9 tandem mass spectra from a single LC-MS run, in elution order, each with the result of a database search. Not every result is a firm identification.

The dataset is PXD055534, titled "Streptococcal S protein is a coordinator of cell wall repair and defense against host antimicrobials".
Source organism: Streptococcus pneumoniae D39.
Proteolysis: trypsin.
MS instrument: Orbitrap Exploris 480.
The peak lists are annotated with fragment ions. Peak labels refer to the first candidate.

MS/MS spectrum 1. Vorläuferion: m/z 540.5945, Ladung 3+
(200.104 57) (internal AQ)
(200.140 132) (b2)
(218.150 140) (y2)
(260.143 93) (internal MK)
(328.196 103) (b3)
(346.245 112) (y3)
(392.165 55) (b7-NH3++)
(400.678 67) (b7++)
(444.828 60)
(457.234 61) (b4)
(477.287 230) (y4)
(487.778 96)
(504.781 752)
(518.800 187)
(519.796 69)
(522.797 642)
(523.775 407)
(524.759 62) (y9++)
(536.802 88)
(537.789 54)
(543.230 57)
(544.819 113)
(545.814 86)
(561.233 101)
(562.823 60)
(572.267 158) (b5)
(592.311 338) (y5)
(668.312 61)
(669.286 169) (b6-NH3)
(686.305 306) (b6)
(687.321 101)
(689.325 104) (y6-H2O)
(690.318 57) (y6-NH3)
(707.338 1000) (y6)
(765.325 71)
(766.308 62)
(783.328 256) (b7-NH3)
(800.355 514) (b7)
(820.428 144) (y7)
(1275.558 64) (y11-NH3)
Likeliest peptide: KAQEDNNLDDMKAK - secure, 99%
Bonds covered: 11 of 13
Precursor neutral mass: 1618.762 Da

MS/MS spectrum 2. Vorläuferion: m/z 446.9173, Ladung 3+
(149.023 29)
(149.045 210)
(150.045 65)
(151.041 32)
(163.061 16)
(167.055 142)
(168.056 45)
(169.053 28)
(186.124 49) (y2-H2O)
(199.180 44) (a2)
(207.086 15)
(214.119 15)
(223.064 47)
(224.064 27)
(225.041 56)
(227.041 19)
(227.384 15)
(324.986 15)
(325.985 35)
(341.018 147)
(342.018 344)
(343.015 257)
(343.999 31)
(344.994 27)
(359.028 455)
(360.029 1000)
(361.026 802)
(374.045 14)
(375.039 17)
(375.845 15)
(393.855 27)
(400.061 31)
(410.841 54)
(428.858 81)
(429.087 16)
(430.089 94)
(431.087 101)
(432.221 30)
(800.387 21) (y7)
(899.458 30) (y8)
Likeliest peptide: LINVVETHQTGK - uncertain, 60%
Precursor neutral mass: 1337.730 Da

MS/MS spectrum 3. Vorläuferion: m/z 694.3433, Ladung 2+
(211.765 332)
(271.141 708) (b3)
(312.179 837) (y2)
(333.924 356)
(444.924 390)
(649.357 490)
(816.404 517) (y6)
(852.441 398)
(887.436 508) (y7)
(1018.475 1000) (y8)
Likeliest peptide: AAQVMAFEIDHR - probable, 90%
Bonds covered: 5 of 11
Precursor neutral mass: 1386.672 Da

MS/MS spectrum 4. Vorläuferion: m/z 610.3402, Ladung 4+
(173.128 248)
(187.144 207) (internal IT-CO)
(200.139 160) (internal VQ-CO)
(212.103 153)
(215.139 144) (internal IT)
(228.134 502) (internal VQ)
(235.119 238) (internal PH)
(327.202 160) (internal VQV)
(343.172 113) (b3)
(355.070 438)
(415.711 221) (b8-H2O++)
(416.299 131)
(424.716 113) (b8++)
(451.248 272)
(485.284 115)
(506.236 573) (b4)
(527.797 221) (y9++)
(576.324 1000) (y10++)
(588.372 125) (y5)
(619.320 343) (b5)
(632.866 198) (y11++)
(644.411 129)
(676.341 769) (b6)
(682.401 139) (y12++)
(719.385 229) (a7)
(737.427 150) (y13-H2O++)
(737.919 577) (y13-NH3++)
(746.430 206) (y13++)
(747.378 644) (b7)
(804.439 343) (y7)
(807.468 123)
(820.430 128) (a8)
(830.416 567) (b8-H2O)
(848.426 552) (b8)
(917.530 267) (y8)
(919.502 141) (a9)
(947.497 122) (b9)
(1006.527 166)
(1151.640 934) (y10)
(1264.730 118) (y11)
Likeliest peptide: RGEYLGATVQVIPHITDALKEK - secure, 99%
Bonds covered: 14 of 21
Precursor neutral mass: 2437.332 Da

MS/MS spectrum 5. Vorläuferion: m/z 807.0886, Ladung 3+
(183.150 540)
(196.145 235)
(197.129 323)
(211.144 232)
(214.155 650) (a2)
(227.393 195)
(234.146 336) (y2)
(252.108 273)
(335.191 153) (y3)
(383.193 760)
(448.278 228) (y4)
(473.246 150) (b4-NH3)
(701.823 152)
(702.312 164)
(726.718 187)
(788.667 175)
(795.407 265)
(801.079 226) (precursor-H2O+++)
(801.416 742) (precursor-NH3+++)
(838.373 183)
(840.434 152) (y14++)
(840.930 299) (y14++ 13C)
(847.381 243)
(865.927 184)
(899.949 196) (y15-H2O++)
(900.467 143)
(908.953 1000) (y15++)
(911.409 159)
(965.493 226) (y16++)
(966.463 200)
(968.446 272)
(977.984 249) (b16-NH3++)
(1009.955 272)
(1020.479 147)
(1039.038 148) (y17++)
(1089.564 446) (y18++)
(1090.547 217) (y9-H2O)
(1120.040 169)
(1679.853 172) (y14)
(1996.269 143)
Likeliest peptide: QITFIHTEELVERYPDLTSK - probable, 90%
Bonds covered: 8 of 19
Precursor neutral mass: 2418.244 Da

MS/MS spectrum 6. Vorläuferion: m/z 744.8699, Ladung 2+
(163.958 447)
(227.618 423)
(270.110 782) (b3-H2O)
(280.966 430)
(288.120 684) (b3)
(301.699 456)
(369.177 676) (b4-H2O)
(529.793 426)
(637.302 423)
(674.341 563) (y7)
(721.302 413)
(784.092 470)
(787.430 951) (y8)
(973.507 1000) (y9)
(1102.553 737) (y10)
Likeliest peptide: DATVEWIDGNLGAK - probable, 90%
Bonds covered: 5 of 13
Precursor neutral mass: 1487.725 Da

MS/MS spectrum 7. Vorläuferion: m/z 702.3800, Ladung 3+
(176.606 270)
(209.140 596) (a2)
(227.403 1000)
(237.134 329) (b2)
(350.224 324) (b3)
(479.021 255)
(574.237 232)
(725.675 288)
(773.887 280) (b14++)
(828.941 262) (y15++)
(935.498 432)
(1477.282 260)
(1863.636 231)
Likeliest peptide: HVLVPGLTDRDDDLIELGK - uncertain, 60%
Precursor neutral mass: 2104.118 Da

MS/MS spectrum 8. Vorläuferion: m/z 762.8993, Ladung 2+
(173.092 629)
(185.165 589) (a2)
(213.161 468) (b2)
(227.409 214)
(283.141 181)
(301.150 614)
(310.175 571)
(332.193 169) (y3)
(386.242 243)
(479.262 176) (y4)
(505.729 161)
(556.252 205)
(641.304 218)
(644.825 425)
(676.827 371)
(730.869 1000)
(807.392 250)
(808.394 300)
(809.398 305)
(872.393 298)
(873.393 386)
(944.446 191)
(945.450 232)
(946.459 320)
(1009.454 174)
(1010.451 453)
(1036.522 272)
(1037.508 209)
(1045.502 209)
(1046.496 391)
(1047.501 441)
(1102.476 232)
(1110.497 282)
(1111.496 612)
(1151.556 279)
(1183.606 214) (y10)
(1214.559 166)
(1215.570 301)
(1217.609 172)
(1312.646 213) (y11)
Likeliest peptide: LVEFSDIELFNAK - probable, 90%
Bonds covered: 4 of 12
Precursor neutral mass: 1523.784 Da

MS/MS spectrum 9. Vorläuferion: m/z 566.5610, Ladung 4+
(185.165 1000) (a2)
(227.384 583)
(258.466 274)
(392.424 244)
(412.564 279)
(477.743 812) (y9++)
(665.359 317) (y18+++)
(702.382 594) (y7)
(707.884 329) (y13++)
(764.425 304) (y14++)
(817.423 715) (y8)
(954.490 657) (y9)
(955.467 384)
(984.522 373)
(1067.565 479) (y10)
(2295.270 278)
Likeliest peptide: VLGTEHVLYAILHDGNALATR - probable, 90%
Bonds covered: 7 of 20
Precursor neutral mass: 2262.215 Da